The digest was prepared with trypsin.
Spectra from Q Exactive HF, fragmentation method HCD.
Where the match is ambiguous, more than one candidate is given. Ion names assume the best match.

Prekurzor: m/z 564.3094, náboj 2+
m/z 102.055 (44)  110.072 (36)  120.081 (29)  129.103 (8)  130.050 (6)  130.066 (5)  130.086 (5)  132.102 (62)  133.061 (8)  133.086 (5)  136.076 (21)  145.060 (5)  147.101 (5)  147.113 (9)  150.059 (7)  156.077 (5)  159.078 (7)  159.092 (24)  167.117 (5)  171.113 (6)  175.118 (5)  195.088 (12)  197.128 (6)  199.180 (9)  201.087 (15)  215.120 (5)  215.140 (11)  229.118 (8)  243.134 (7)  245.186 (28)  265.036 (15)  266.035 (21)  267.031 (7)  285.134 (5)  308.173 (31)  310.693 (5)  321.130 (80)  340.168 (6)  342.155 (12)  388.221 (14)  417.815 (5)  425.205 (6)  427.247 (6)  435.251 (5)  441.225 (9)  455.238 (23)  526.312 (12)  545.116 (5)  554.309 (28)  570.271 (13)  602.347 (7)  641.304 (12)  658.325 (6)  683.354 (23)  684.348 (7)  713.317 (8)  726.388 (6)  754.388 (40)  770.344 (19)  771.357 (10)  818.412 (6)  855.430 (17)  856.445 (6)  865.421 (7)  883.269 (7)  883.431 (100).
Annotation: 102.055 -> immonium E; 110.072 -> immonium H; 120.081 -> immonium F; 132.102 -> y1; 171.113 -> b2; 195.088 -> GH internal; 201.087 -> EA internal; 215.140 -> EI-CO internal; 229.118 -> VE internal; 243.134 -> EI internal; 245.186 -> y2; 285.134 -> HF internal; 308.173 -> b3; 342.155 -> GHF internal; 427.247 -> a4; 441.225 -> GHFV internal; 455.238 -> b4; 526.312 -> a5; 554.309 -> b5; 683.354 -> b6; 754.388 -> b7; 865.421 -> b8-H2O; 883.431 -> b8
Peptide call: IGHFVEAEIL (confidence 99%)
Modified residues: none
Monoisotopic mass: 1126.6023 Da
Mass error: +1.8 ppm
Intensity explained: 55%